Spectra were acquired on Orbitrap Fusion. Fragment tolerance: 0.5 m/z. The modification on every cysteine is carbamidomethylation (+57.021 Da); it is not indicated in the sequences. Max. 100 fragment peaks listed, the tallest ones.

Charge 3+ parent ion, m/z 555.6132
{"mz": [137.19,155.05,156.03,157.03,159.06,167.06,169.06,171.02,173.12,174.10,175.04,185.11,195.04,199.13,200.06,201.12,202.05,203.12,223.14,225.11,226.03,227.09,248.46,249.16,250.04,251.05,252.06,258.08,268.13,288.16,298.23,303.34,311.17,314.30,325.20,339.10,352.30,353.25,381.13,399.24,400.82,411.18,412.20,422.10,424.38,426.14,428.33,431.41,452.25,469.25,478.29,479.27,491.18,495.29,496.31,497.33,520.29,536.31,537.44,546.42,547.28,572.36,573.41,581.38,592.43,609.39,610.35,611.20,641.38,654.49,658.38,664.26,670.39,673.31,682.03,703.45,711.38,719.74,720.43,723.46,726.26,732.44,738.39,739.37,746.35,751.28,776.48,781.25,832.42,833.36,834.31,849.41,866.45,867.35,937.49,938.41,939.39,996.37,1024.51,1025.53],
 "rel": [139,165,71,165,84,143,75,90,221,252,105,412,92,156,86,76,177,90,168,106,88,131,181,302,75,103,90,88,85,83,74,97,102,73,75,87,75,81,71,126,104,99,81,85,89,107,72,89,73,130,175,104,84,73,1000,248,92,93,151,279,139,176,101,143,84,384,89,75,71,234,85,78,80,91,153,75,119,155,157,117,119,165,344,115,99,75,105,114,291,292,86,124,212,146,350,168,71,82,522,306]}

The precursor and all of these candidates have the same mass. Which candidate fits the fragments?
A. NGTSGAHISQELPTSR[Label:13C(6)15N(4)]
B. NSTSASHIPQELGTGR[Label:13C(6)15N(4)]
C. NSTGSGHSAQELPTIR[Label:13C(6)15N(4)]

C

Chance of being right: 0.99
Marked peaks: 167.06: y1-H2O, 174.10: a2, 185.11: y1, 202.05: b2, 249.16: y4++, 298.23: y2, 381.13: y3-H2O, 399.24: y3, 469.25: y8++, 478.29: y4-H2O, 496.31: y4, 497.33: y4 isotope, 581.38: y10++, 609.39: y5, 610.35: y5 isotope, 641.38: b7, 682.03: y13++, 720.43: y6-H2O, 738.39: y6, 739.37: y6 isotope, 781.25: b9-H2O, 849.41: y7-NH3, 866.45: y7, 867.35: y7 isotope, 937.49: y8, 938.41: y8 isotope, 1024.51: y9, 1025.53: y9 isotope